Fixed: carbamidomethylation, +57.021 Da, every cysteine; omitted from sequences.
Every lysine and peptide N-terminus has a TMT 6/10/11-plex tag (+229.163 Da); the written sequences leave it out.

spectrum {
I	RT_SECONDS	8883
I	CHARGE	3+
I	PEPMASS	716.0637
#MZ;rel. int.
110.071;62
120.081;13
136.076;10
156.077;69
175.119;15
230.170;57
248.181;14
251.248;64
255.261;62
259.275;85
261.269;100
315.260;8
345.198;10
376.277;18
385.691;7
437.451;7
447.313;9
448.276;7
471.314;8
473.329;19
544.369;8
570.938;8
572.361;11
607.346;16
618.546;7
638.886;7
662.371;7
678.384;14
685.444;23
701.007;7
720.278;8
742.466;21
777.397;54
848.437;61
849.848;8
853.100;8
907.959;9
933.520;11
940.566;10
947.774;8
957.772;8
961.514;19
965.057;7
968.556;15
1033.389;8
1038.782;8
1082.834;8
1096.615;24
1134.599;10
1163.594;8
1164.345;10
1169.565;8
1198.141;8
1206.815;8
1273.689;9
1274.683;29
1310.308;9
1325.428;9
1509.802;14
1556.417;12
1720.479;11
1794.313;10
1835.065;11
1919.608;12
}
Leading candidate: LQTIGPEQMIQACAK
ID confidence: 90%
Modifications: only the fixed ones; Monoisotopic mass: 2145.1692 Da; Intensity explained: 20%
Peaks accounted for: 230.170 cleaved tag, 315.260 a1, 376.277 y1, 447.313 y2, 471.314 b2, 544.369 a3, 572.361 b3, 607.346 y3, 678.384 y4, 685.444 b4, 742.466 b5, 940.566 a7, 968.556 b7, 1096.615 b8

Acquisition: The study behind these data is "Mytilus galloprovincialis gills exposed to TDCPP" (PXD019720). Taxon: Mytilus galloprovincialis. Recorded for this sample: run type: fraction series; material: gills; mixed conditions: control, solvent control (acetone) and TDCPP 10 µg/L at 7 and 28 days; extract: high pH reversed-phase peptide fraction; fraction: fraction 6. The sample was digested using trypsin. Data acquired on LTQ Orbitrap Elite.